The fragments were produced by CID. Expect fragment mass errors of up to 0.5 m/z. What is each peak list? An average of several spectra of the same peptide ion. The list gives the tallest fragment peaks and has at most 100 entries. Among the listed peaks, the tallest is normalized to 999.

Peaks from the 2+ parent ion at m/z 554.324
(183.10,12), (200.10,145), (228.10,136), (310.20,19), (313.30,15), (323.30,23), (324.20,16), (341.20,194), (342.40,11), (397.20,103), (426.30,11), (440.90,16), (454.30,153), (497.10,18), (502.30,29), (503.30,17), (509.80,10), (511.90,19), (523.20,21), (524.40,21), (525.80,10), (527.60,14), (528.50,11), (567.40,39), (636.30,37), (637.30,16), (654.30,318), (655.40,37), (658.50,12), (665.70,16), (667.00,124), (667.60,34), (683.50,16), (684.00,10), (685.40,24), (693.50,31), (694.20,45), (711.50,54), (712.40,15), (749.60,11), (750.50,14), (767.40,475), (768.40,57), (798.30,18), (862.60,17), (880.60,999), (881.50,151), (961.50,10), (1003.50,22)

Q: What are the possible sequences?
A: NILISIGSYK (confidence 99%)

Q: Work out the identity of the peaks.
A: 880.60 -> y8 | 767.40 -> y7 | 654.30 -> y6 | 341.20 -> b3 | 454.30 -> b4 or y4 | 881.50 -> y8 iso1 | 200.10 -> a2 | 228.10 -> b2 | 397.20 -> y3 | 768.40 -> y7 iso1 | 711.50 -> b7 | 567.40 -> y5 | 655.40 -> y6 iso1 | 636.30 -> y6-H2O | 693.50 -> b7-H2O | 323.30 -> b3-H2O | 523.20 -> b5-H2O | 310.20 -> y2 | 712.40 -> b7 iso1

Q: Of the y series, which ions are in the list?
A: y2, y3, y5, y6, y7 and y8.